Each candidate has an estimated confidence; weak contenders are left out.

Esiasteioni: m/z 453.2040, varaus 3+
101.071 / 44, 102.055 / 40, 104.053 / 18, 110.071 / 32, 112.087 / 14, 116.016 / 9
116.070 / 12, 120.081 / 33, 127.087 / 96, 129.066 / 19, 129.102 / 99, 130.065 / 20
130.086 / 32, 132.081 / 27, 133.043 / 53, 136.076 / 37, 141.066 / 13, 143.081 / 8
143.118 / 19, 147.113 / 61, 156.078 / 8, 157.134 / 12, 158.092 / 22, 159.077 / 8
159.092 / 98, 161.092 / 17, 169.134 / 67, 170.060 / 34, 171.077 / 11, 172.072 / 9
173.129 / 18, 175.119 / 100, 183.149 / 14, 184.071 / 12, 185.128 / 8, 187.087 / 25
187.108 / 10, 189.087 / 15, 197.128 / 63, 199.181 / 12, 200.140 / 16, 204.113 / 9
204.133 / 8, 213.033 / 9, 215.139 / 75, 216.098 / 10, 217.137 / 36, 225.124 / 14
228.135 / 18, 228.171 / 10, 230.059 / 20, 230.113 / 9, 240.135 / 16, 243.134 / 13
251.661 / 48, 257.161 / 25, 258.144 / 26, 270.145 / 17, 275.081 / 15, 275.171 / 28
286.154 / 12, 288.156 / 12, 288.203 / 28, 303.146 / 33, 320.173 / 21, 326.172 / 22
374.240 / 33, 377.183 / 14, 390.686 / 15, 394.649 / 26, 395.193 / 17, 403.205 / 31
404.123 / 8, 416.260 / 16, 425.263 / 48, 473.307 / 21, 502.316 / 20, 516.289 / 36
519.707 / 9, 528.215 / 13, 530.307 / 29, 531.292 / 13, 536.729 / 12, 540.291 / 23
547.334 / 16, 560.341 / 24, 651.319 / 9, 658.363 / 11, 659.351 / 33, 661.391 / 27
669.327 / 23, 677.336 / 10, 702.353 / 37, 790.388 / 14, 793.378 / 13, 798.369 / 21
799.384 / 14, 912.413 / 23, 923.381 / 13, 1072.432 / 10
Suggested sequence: VWC[Carbamidomethyl]NEEDHLR
Confidence: likely
Next best: VWC[Carbamidomethyl]NEEDHIR, long shot
I/L variants: identical fragment masses.
Fragment ions for the leading candidate:
| m/z | ion |
|---|---|
| 175.119 | y1 |
| 159.092 | immonium W |
| 133.043 | immonium C(cam) |
| 425.263 | y3 |
| 102.055 | immonium E |
| 110.071 | immonium H |
| 288.203 | y2 |
| 669.327 | y5 |
| 540.291 | y4 |
| 912.413 | y7 |
| 158.092 | y1-NH3 |
| 798.369 | y6 |
| 390.686 | y6-H2O^2 |
| 112.087 | immonium R-NH3 |
| 528.215 | y8-NH3^2 |
| 286.154 | b2 |
| 536.729 | y8^2 |
| 1072.432 | y8 |
| 651.319 | y5-H2O |

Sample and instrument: Proteolysis was carried out with trypsin. Fragmentation by HCD; spectra measured on Q Exactive Plus.